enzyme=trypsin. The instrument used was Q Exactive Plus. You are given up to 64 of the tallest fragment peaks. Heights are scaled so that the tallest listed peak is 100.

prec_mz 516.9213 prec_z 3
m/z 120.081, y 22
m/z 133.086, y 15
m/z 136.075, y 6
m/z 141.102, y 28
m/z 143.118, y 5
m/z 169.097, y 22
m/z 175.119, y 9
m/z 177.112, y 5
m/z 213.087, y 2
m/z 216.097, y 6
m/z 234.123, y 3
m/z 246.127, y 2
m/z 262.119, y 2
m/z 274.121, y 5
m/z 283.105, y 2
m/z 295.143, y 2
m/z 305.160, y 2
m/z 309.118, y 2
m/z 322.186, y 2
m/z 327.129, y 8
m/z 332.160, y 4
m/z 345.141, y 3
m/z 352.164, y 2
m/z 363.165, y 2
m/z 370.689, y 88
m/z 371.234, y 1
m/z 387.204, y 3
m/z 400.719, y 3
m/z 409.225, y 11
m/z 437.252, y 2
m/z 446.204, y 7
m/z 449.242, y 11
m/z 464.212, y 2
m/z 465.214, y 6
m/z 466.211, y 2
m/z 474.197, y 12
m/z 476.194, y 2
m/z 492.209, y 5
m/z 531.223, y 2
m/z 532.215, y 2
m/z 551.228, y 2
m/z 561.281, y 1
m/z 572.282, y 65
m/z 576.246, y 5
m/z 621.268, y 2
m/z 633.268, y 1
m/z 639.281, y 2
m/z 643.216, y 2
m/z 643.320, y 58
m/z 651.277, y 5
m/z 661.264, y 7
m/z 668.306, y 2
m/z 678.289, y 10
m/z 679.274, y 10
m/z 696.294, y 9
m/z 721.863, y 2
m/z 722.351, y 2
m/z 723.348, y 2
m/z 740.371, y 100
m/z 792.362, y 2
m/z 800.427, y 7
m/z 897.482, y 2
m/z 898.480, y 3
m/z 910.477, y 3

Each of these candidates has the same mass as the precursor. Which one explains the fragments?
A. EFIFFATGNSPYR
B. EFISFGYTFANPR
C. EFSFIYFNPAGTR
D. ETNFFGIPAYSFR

D
How many b and y ions match? 1 for A, 1 for B, 1 for C and 11 for D.

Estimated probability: 0.99
Explained peaks: y(1) = 175.119 | y(2) = 322.186 | y(4) = 572.282 | y(5) = 643.320 | y(6) = 740.371 | y(6)²⁺ = 370.689 | y(8) = 910.477 | b(3) = 345.141 | b(4) = 492.209 | b(5) = 639.281 | b(6) = 696.294 | y(2)-NH3 = 305.160 | y(6)-NH3 = 723.348 | b(2)-H2O = 213.087 | b(3)-H2O = 327.129 | b(4)-H2O = 474.197 | b(5)-H2O = 621.268 | b(6)-H2O = 678.289 | b(6)-NH3 = 679.274 | b(7)-NH3 = 792.362 | a(4) = 464.212 | a(6) = 668.306 | int. PA-CO = 141.102 | int. PA = 169.097 | int. TN = 216.097 | int. NF-CO = 234.123 | int. NF = 262.119 | int. FF = 295.143 | int. PAY = 332.160 | int. FFG = 352.164 | int. TNF = 363.165 | int. NFFG = 466.211 | F immonium = 120.081 | Y immonium = 136.075